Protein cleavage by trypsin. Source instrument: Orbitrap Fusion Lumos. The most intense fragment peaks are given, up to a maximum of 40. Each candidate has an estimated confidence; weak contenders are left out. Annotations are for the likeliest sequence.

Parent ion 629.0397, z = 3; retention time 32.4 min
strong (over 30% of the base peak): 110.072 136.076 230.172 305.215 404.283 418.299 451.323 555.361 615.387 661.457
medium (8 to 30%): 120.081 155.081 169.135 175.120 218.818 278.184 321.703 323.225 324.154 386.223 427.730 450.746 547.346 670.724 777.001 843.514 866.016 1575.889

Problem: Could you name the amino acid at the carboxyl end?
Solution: K (lysine).

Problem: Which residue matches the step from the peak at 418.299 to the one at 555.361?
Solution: The interval measures 137.062 and matches histidine (H), residue mass 137.059.

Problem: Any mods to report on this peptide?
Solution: Yes, list a TMTpro tag on the N-terminus and a TMTpro tag on K12.

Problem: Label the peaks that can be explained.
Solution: y1 451.323, y3 661.457, b1 418.299, b2 555.361, b2++ 278.184, b3++ 321.703, b4++ 386.223, b5++ 450.746, int GP 155.081, imm H 110.072, intact tag 305.215

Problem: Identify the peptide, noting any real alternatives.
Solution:
1. (+304.21)-LHSEELGGPPLK(+304.21), high, 99%